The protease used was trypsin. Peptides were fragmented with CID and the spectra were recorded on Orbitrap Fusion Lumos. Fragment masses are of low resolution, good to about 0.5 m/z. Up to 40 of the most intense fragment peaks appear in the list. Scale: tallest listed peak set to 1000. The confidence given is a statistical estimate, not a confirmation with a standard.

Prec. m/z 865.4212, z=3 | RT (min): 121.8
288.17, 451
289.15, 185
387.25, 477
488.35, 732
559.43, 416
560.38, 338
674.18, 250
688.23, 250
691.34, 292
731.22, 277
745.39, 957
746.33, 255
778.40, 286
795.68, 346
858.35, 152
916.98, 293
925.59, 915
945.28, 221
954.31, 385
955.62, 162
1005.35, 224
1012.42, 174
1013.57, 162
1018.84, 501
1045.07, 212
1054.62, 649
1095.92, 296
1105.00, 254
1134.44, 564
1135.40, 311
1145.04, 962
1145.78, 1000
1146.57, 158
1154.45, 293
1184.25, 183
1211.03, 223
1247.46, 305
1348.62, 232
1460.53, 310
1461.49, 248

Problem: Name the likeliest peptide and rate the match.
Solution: (tmt)-STSADSSFGDYIEM(ox)LGEATVLR, 99%

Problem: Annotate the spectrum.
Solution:
288.17,y2
387.25,y3
488.35,y4
559.43,y5
688.23,y6
745.39,y7
858.35,y8
1134.44,y10
691.34,b5
778.40,b6
1012.42,b8
674.18,b11 2+
1460.53,b12
731.22,b12 2+
795.68,b13 2+
925.59,b15 2+
954.31,b16 2+
1018.84,b17 2+
1154.45,b20 2+
1211.03,b21 2+
1045.07,b18-H2O 2+
1145.04,b20-H2O 2+
1095.92,b19-H2O 2+ or b19-NH3 2+
746.33,y7 isotope
1135.40,y10 isotope
1461.49,b12 isotope